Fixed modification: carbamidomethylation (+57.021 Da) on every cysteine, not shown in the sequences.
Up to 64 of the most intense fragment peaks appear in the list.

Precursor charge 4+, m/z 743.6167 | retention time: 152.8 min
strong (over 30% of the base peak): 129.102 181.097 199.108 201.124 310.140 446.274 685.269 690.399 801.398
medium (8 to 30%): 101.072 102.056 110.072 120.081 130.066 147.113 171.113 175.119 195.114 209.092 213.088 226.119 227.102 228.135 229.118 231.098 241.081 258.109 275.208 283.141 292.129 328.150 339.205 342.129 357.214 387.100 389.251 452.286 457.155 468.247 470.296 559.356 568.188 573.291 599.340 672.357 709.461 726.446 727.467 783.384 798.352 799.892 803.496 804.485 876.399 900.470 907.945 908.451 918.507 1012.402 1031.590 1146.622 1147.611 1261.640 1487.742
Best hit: DLKIESDVQEPTEPEDDLDIMLGNKK 0.99
Formula: C126H207N31O49S | Calculated mass: 2970.4380 Da | Error: -0.1 ppm | Explained intensity: 78% | Bonds covered: 18 of 25 | From protein: Eukaryotic translation initiation factor 2 subunit 2 (EIF2S2, P20042) | Protein positions: 100-125 | Species: Homo sapiens
What each peak is:
mz,ion
147.113,y1
275.208,y2
389.251,y3
446.274,y4
559.356,y5
690.399,y6
918.507,y8
1031.590,y9
1146.622,y10
1261.640,y11
1487.742,y13
907.945,y16^2+
229.118,b2
357.214,b3
470.296,b4
599.340,b5
801.398,b7
900.470,b8
129.102,y1-H2O
799.892,y14-H2O^2+
339.205,b3-H2O
452.286,b4-H2O
783.384,b7-H2O
201.124,a2
171.113,int. LG
181.097,int. PT-H2O
199.108,int. PT
209.092,int. EP-H2O
213.088,int. TE-H2O
227.102,int. EP
228.135,int. VQ
231.098,int. TE
258.109,int. QE
310.140,int. EPT-H2O
328.150,int. EPT
342.129,int. PED
457.155,int. PEDD
685.269,int. PEDDLD
101.072,Imm-Q
102.056,Imm-E
908.451,y16^2+ isotope

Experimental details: The specimen is from Homo sapiens. Experimental condition: strain: HUVEC (primary human umbilical vein endothelial cells); material: endothelial cells; treatment: interleukin 1-beta; extract: nuclear protein fraction; method: label-free DDA, Q Exactive. Cleavage enzyme: trypsin. The fragmentation method was HCD.